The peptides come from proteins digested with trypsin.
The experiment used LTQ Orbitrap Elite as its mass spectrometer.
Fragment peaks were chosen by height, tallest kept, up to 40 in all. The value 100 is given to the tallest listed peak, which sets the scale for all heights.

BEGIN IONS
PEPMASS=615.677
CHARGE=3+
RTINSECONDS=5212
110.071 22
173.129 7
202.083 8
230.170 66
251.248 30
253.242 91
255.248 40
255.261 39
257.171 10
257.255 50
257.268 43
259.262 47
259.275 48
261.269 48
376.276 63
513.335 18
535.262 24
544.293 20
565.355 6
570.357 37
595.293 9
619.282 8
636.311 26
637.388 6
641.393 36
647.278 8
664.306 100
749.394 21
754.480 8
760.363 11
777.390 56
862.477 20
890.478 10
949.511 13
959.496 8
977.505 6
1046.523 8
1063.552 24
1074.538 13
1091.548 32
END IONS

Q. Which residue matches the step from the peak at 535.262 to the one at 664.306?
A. Delta = 129.044; match: glutamate (E) (residue mass 129.043).

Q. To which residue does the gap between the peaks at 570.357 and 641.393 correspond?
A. Peak-to-peak difference 71.036; matches alanine (A), residue mass 71.037.

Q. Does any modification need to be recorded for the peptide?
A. Yes, the peptide has a TMT 6/10/11-plex tag on K14.

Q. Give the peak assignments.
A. [(376.276, "y1 +K[TMT6plex]"), (513.335, "y2 +H"), (257.171, "y2 2+"), (570.357, "y3 +G"), (641.393, "y4 +A"), (754.480, "y5 +I"), (535.262, "b4"), (664.306, "b5 +E"), (777.390, "b6 +L"), (890.478, "b7 +I"), (977.505, "b8 +S"), (1091.548, "b9 +N"), (647.278, "b5-NH3"), (760.363, "b6-NH3"), (959.496, "b8-H2O"), (636.311, "a5"), (749.394, "a6"), (862.477, "a7"), (949.511, "a8"), (1063.552, "a9"), (202.083, "int. SN"), (110.071, "imm(H)"), (230.170, "whole tag")]

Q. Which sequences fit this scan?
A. RYTNELISNIAGHK[TMT6plex], 0.99